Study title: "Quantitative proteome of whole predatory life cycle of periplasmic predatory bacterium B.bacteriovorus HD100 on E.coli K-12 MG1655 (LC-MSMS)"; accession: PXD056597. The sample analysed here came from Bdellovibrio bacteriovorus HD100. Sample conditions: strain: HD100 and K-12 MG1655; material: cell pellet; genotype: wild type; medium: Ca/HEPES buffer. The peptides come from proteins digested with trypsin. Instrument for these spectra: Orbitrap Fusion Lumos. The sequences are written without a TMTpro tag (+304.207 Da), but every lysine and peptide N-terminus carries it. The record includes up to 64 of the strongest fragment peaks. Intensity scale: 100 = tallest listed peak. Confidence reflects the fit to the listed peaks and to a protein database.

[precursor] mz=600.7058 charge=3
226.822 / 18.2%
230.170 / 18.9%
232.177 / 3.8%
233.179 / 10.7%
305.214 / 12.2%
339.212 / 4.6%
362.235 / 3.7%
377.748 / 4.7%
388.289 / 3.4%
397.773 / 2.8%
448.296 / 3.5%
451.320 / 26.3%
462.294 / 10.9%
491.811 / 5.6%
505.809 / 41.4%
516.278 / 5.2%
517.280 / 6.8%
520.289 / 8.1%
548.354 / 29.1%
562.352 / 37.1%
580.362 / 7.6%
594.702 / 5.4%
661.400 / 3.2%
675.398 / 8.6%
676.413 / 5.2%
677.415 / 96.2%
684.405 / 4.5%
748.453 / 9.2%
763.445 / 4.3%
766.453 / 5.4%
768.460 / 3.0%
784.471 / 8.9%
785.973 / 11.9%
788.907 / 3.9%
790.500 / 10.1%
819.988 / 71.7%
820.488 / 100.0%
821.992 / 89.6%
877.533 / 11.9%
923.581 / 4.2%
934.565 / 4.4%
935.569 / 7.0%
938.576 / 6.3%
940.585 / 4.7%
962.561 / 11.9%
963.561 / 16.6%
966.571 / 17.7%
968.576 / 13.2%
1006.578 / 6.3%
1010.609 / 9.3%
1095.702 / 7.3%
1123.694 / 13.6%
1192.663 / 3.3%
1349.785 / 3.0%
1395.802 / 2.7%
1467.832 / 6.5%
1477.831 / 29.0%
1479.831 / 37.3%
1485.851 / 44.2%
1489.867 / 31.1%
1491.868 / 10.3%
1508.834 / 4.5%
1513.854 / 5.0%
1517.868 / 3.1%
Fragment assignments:
  677.415 y3
  505.809 b4²⁺
  562.352 b5²⁺
  451.320 y1
  1123.694 b5
  305.214 intact tag
  877.533 y5
  462.294 b3²⁺
  790.500 y4
  1010.609 b4
  675.398 b7²⁺
  580.362 y2
  1095.702 a5
  1006.578 y6
  594.702 precursor-H2O³⁺
  339.212 y3²⁺
  923.581 b3
  362.235 b1
  1349.785 b7
  397.773 b2²⁺
Matches:
  GKESLPEK (99%)
Modified residues: only the fixed ones
Molecular formula: C62[13C]21H141N13[15N]6O23
Calculated monoisotopic mass: 1799.0974 Da
Precursor error: -1.0 ppm
Matched intensity: 32%
Bonds covered: 7 of 7
Protein's organism: Bdellovibrio bacteriovorus